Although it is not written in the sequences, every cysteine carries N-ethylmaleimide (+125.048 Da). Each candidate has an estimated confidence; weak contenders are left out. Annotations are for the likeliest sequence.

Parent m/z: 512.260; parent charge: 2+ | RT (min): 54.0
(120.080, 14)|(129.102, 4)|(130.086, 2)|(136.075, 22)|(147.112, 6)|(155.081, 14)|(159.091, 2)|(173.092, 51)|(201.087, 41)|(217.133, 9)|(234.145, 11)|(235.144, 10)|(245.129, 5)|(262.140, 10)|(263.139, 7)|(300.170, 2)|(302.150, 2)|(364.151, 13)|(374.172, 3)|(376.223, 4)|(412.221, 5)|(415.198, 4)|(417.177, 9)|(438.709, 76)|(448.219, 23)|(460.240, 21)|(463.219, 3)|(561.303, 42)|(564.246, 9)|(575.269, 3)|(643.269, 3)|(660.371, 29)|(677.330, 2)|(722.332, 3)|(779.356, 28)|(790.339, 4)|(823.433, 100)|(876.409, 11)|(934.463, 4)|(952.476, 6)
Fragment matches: y1 +K at 147.11, y2 +D at 262.14, y3 +W at 448.22, y4 +L at 561.30, y5 +V at 660.37, y6 +Y at 823.43, y6++ at 412.22, y7 +E at 952.48, b2 +AE at 201.09, b3 +Y at 364.15, b4 +V at 463.22, y1-H2O at 129.10, y1-NH3 at 130.09, y7-H2O at 934.46, a2 at 173.09, int(YV-CO) at 235.14, int(YV) at 263.14, int(LW) at 300.17, int(YVL) at 376.22, int(LWD) at 415.20, immonium Y at 136.08, immonium W at 159.09
Leading candidate: AEYVLWDK, 99%
Molecular formula: C49H70N10O14
Share of listed intensity explained: 63%
Observed mass: 1022.505 Da
Stretches of unproven order: none
Probable co-eluting peptide: FPGFDPESK/2 at m/z 512.24, with y2 at 234.15, b2 at 245.13, b3 at 302.15, y4 at 460.24, b5 at 564.25, y5 at 575.27, y6 at 722.33, y7 at 779.36, b7 at 790.34, y8 at 876.41

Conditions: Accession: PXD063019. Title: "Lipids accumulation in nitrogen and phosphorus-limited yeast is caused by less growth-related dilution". The study's record names Yarrowia lipolytica and Rhodotorula toruloides. Sample details: strain: IFO0880; material: cells; method: label-free data-dependent acquisition, Orbitrap Fusion Lumos. Peptides were generated by digestion with trypsin. The experiment used HCD for fragmentation.